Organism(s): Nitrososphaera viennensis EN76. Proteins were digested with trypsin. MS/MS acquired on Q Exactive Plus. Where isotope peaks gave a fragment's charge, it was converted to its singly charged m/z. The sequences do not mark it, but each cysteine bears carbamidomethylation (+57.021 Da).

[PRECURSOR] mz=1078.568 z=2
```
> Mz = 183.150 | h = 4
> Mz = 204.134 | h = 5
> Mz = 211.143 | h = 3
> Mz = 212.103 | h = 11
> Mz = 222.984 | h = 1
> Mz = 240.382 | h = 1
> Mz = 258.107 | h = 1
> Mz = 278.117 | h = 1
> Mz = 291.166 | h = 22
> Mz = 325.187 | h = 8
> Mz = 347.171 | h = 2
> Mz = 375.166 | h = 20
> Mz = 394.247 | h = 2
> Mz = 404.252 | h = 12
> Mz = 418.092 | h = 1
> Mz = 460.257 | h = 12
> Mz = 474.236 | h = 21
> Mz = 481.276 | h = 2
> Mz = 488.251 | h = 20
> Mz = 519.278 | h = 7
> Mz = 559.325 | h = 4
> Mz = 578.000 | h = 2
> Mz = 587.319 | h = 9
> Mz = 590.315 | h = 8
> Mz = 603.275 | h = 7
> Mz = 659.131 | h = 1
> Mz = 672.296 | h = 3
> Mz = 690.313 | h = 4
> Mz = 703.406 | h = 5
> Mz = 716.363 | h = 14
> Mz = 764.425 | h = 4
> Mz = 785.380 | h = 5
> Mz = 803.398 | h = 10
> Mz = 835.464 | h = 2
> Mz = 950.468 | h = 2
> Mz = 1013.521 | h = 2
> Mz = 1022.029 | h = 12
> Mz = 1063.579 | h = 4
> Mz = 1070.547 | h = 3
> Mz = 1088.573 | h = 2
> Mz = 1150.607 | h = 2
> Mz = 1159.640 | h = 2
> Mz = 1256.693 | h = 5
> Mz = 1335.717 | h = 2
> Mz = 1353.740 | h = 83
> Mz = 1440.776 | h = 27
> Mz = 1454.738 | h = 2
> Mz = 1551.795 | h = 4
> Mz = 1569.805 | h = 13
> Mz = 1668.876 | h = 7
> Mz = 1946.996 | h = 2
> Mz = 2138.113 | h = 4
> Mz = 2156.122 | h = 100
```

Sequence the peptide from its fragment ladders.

The neutral mass of the precursor (m/z 1078.568, 2+) is 2155.121 Da.

y ladder, starting at 19.018 for water plus a proton, read from the C-terminus:
y2 204.134: +185.116 = tentatively G + K, order unknown
y3 291.166: +87.032 = S
y4 404.252: +113.086 = L/I
y5 519.278: +115.026 = D
y6 590.315: +71.037 = A
y7 703.406: +113.091 = L/I
y 1159.640: +456.234 = an unassigned stretch
y 1256.693: +97.053 = P
y 1353.740: +97.047 = P
y 1440.776: +87.036 = S
y 1569.805: +129.029 = E
y 1668.876: +99.071 = V
Remaining mass between the last y ion and MH+: 487.25 = an unassigned stretch

b ions: N-terminus first, starting mass one proton (1.007):
b2 211.143: +210.136 = tentatively L/I + P, order unknown
b3 325.187: +114.044 = N
b4 488.251: +163.064 = Y
b5 587.319: +99.068 = V
b6 716.363: +129.044 = E
b7 803.398: +87.035 = S

Together the steps give <gap 210.136>NYVESPP<gap 456.234>LADLS<gap 185.116>, with each open stretch written as its mass. Mass does not tell L from I, so L stands for either.

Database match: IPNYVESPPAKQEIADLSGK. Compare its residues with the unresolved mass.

IP weighs 210.137, for the gap of 210.136.
AKQE weighs 456.233, for the gap of 456.234.
GK weighs 185.116, for the gap of 185.116.
The peptide's calculated mass is 2155.116 Da.

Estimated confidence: 99%
Ions assigned:
m/z 183.150: a(2)+
m/z 204.134: y(2)+
m/z 211.143: b(2)+
m/z 212.103: int. PN
m/z 258.107: int. QE
m/z 291.166: y(3)+
m/z 325.187: b(3)+
m/z 375.166: int. PNY
m/z 394.247: int. PPAK
m/z 404.252: y(4)+
m/z 460.257: a(4)+
m/z 474.236: int. PNYV
m/z 488.251: b(4)+
m/z 519.278: y(5)+
m/z 559.325: a(5)+
m/z 587.319: b(5)+
m/z 590.315: y(6)+
m/z 603.275: int. PNYVE
m/z 690.313: int. PNYVES
m/z 703.406: y(7)+
m/z 716.363: b(6)+
m/z 785.380: b(7)-H2O+
m/z 803.398: b(7)+
m/z 1013.521: y(19)-NH3++
m/z 1022.029: y(19)++
m/z 1159.640: y(11)+
m/z 1256.693: y(12)+
m/z 1335.717: y(13)-H2O+
m/z 1353.740: y(13)+
m/z 1440.776: y(14)+
m/z 1551.795: y(15)-H2O+
m/z 1569.805: y(15)+
m/z 1668.876: y(16)+
m/z 2156.122: p+